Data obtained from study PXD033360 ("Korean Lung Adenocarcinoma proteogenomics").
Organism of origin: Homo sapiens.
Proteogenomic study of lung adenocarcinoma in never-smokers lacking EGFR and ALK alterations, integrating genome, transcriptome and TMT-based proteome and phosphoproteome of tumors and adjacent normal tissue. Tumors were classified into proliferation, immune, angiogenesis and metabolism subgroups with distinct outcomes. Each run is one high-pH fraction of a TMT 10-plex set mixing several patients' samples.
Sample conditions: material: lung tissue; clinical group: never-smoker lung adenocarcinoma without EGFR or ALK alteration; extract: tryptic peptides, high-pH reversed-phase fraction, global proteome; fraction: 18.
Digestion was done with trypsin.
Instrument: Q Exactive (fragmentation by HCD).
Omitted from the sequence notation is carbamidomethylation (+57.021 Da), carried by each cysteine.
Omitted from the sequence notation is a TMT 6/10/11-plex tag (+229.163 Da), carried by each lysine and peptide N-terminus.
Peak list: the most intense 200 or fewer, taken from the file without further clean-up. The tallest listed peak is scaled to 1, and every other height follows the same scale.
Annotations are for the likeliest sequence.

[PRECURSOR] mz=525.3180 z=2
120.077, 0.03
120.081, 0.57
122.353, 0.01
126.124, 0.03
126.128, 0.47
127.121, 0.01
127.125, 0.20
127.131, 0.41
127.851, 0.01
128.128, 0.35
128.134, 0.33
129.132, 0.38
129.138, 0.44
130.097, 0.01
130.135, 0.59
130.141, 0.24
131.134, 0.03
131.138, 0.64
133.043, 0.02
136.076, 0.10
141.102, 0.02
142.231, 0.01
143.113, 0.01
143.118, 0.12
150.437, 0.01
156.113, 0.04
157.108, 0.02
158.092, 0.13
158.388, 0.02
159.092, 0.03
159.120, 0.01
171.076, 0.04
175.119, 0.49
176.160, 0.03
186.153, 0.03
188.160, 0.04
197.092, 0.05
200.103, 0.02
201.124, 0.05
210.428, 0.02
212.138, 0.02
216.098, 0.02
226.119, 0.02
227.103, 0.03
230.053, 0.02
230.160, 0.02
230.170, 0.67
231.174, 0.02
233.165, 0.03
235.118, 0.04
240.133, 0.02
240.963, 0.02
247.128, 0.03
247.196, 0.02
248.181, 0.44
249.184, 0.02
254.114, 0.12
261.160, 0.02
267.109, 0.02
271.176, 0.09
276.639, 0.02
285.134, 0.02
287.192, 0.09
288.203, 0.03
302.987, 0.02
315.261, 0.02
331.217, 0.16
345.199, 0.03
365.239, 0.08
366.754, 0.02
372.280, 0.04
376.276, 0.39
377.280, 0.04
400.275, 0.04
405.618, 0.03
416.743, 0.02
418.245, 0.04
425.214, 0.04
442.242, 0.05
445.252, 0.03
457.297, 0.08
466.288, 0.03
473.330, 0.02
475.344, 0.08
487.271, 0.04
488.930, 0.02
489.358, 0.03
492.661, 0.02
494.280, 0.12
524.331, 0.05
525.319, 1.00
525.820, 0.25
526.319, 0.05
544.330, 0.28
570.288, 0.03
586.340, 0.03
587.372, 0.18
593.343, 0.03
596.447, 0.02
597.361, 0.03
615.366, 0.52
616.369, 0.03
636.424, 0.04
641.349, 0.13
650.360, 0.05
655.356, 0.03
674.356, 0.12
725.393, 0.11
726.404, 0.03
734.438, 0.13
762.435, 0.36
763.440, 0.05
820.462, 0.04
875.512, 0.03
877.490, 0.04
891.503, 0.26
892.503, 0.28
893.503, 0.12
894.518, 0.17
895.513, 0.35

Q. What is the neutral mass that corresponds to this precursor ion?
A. 1048.621 Da. Working: subtract the proton mass 1.00728 from the m/z, then multiply by 2.

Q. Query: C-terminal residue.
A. Arginine, written R.

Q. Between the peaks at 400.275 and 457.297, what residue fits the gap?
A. That is a gap of 57.022, so it matches glycine (G) (residue mass 57.021).

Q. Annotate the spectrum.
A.
175.119: y1 +R
288.203: y2 +L
593.343: y5 +SAF
650.360: y6 +G
287.192: b1 +G
400.275: b2 +L
457.297: b3 +G
544.330: b4 +S
615.366: b5 +A
762.435: b6 +F
875.512: b7 +L
157.108: y1-H2O
158.092: y1-NH3
271.176: y2-NH3
418.245: y3-NH3
597.361: b5-H2O
372.280: a2
587.372: a5
734.438: a6
525.319: precursor²⁺
216.098: int GSA
120.081: imm(F)
230.170: cleaved tag
126.124: reporter
126.128: reporter
127.121: reporter
127.125: reporter
127.131: reporter
128.128: reporter
128.134: reporter
129.132: reporter
129.138: reporter
130.135: reporter
130.141: reporter
131.134: reporter
131.138: reporter
231.174: cleaved tag M+1
525.820: precursor²⁺ M+1
526.319: precursor²⁺ M+2
616.369: b5 M+1
763.440: b6 M+1

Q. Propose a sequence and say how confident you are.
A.
* GLGSAFLR | 99%

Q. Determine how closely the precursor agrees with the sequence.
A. With a calculated m/z of 525.3189, the error comes to -1.7 ppm.

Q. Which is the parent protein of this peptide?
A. Mitochondrial ribosome-associated GTPase 2 (MTG2, Q9H4K7), residues 291 to 298.

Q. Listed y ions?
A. y1, y2, y5 and y6.